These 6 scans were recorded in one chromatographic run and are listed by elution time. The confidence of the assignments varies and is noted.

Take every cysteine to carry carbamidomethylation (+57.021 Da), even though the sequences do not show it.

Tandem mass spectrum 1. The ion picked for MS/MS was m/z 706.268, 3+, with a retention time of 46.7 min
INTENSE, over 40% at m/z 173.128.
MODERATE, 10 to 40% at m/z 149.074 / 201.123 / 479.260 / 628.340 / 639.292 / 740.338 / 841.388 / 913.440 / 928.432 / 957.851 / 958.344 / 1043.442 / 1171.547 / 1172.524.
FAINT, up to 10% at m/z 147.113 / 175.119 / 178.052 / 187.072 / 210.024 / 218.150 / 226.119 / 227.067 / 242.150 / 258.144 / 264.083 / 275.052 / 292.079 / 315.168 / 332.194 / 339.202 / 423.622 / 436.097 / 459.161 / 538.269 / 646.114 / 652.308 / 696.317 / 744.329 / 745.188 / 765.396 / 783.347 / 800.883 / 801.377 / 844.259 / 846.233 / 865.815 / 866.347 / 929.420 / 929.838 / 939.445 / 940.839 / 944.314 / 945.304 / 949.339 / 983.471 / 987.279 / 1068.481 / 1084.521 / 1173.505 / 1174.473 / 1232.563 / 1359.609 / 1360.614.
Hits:
1. SLGECCDVEDSTTCFNAK + an aluminium ion in place of three protons (+23.958 Da) (site open)	90%
Fragment ions:
m/z 173.13: a2
m/z 740.34: y6
m/z 639.29: y5
m/z 201.12: b2
m/z 479.26: y4
m/z 841.39: y7
m/z 928.43: y8
m/z 1043.44: y9
m/z 332.19: y3
m/z 846.23: b7
m/z 147.11: y1
m/z 218.15: y2
m/z 945.30: b8
m/z 258.14: b3
m/z 865.82: y14 2+
m/z 187.07: internal GE
m/z 315.17: y3-NH3

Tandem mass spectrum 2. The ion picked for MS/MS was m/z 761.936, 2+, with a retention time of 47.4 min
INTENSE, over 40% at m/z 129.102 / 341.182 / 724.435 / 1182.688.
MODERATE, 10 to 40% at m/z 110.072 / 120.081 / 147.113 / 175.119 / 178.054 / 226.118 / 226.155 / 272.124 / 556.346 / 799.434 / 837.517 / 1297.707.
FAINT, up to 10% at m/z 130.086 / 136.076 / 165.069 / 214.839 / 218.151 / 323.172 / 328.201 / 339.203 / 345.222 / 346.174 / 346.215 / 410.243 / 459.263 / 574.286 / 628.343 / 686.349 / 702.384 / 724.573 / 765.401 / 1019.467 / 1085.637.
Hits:
1. PKDPTFIPAPIQAK	99%
Calculated monoisotopic mass: 1521.8555 Da
Fragment ions:
m/z 724.44: y7
m/z 129.10: y1-H2O
m/z 341.18: b3
m/z 1182.69: y11
m/z 226.16: b2
m/z 556.35: y5
m/z 799.43: b7
m/z 1297.71: y12
m/z 837.52: y8
m/z 147.11: y1
m/z 120.08: F immonium
m/z 686.35: b6
m/z 323.17: b3-H2O
m/z 346.17: internal PTF
m/z 130.09: y1-NH3
m/z 1085.64: y10
m/z 459.26: internal PTFI
m/z 218.15: y2
m/z 339.20: internal PIQ

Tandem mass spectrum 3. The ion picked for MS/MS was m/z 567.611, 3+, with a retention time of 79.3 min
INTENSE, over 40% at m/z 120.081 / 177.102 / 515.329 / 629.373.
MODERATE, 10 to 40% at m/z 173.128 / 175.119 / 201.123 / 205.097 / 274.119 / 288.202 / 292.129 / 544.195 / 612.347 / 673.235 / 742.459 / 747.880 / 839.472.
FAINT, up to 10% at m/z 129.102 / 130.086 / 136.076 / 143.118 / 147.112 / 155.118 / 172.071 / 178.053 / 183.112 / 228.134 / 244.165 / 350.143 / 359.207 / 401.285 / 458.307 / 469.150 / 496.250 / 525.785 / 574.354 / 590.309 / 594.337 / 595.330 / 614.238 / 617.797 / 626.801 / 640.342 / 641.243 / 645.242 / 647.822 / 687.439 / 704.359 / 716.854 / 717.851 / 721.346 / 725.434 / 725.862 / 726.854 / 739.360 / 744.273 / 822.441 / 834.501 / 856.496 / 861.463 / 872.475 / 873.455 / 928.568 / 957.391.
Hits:
1. GFSLDEATNLNGGLLR and an aluminium ion in place of three protons (+23.958 Da), position not fixed by the fragments	90%
Fragment ions:
m/z 177.10: a2
m/z 120.08: F immonium
m/z 515.33: y5
m/z 629.37: y6
m/z 612.35: y6-NH3
m/z 205.10: b2
m/z 175.12: y1
m/z 173.13: internal SL-CO
m/z 292.13: b3
m/z 201.12: internal SL
m/z 544.20: b5
m/z 839.47: y8-NH3
m/z 673.24: b6
m/z 742.46: y7
m/z 288.20: y2
m/z 274.12: b3-H2O
m/z 458.31: y4
m/z 744.27: b7
m/z 645.24: a6
m/z 469.15: internal SLD[+23.9581]E
m/z 183.11: internal SL-H2O
m/z 172.07: internal NG
m/z 856.50: y8
m/z 228.13: internal NL
m/z 401.29: y3
m/z 725.43: y7-NH3

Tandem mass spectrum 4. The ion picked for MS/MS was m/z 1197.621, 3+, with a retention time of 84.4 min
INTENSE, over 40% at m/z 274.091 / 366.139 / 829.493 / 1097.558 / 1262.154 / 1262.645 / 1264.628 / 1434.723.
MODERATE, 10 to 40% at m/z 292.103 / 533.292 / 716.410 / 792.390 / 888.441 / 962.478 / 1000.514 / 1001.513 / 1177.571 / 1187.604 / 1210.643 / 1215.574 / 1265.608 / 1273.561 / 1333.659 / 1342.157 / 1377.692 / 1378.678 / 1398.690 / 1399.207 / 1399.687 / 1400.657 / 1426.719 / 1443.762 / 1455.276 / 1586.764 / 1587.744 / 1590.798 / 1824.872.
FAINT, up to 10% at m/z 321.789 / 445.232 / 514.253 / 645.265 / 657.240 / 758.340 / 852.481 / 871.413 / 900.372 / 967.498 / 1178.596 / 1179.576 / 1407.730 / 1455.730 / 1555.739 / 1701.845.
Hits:
1. KQLQFALPDSLTTWEIQGVGISNTGICVADTVK at M+1	80%
2. KQLQFALPDSLTTWEIQ[+0.9840]GVGISNTGICVADTVK	10%
The 1 Da shift has two readings: isotope or deamidation.
Fragment ions (first sequence):
m/z 1434.72: y14
m/z 1264.63: y12
m/z 829.49: b7
m/z 1590.80: y16
m/z 792.39: y7
m/z 1177.57: y11
m/z 1377.69: y13
m/z 716.41: b6
m/z 962.48: y9
m/z 1000.51: b17 2+
m/z 1443.76: b13
m/z 533.29: y5
m/z 888.44: y8-NH3
m/z 1701.85: y17-NH3
m/z 445.23: y4-NH3

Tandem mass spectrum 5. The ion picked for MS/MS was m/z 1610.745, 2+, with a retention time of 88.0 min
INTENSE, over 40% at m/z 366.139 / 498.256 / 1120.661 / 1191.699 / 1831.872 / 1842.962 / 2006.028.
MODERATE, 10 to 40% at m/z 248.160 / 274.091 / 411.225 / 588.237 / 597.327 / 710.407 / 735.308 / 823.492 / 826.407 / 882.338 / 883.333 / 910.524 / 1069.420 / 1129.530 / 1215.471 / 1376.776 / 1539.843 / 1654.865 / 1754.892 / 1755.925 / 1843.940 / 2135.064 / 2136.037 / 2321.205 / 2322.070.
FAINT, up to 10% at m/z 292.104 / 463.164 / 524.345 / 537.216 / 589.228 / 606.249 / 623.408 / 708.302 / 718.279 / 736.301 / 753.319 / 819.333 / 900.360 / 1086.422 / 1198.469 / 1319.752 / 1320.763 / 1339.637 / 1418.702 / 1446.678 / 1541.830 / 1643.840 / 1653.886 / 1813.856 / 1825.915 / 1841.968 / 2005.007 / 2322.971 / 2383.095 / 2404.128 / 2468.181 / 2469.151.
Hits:
1. EYANQFM[+15.9949]WEYSTN[+0.9840]YGQAPLSLLVSYTK	98%
Calculated monoisotopic mass: 3219.4747 Da
Fragment ions:
m/z 1120.66: y10
m/z 498.26: y4
m/z 1191.70: y11
m/z 1842.96: y17
m/z 2006.03: y18
m/z 1376.78: y13
m/z 710.41: y6
m/z 597.33: y5
m/z 1539.84: y14
m/z 2135.06: y19
m/z 910.52: y8
m/z 1654.87: y15
m/z 1755.93: y16
m/z 735.31: b6-H2O
m/z 883.33: b7-NH3
m/z 1069.42: b8-NH3
m/z 882.34: b7-H2O
m/z 588.24: b5-H2O
m/z 823.49: y7
m/z 248.16: y2
m/z 1215.47: b9
m/z 411.23: y3
m/z 736.30: b6-NH3
m/z 900.36: b7
m/z 2468.18: y21
m/z 589.23: b5-NH3
m/z 1086.42: b8
m/z 524.35: internal PLSLL
m/z 1198.47: b9-NH3
m/z 1319.75: y12
m/z 623.41: internal PLSLLV
m/z 753.32: b6
m/z 1825.92: y17-NH3
m/z 463.16: internal M[+15.9949]WE
m/z 537.22: internal NQFM[+15.9949]
m/z 606.25: b5

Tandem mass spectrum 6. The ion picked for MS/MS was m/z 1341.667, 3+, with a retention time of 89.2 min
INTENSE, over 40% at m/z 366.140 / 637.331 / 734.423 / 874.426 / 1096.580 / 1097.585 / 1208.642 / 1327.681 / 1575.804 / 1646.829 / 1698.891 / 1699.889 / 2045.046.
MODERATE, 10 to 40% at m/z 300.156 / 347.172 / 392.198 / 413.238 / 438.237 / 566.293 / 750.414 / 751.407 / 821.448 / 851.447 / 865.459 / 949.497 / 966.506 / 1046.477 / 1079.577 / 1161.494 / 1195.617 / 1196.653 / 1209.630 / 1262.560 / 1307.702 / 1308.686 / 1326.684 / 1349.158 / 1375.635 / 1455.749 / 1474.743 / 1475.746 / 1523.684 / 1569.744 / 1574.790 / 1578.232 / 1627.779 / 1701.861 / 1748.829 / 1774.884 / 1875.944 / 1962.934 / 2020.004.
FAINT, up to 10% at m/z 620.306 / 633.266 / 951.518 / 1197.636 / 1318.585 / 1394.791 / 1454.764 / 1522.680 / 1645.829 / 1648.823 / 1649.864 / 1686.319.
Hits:
1. GIEILNQVQ[+0.9840]ESLPELSNHASILIM[+15.9949]LTDGDPTEGVTDR at M+1	30%
2. GIEILN[+0.9840]QVQ[+0.9840]ESLPELSNHASILIM[+15.9949]LTDGDPTEGVTDR	25%
3. GIEILNQ[+0.9840]VQ[+0.9840]ESLPELSNHASILIM[+15.9949]LTDGDPTEGVTDR	20%
4. GIEILN[+0.9840]QVQESLPELSNHASILIM[+15.9949]LTDGDPTEGVTDR at M+1	5%
Fragment ions (first sequence):
m/z 874.43: y8
m/z 1046.48: y10
m/z 300.16: b3
m/z 1307.70: b12-H2O
m/z 1349.16: y25 2+
m/z 2020.00: y19
m/z 1308.69: b12-NH3
m/z 750.41: b7-H2O
m/z 1574.79: b29 2+
m/z 751.41: b7-NH3
m/z 1262.56: y12
m/z 1748.83: y16
m/z 1161.49: y11
m/z 413.24: b4
m/z 1569.74: y29-NH3 2+
m/z 1627.78: y30 2+
m/z 1375.64: y13
m/z 1523.68: y14 13C
m/z 1578.23: y29 2+
m/z 1522.68: y14

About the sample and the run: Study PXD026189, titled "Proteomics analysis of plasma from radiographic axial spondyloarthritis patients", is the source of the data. Sample: Homo sapiens. Plasma depleted of six abundant proteins (Hu6 affinity cartridge), short SDS-PAGE migration, single band excised, trypsin digestion, label-free LC-MS/MS on Q Exactive HF. Peptides were generated by digestion with trypsin. The instrument was Q Exactive HF.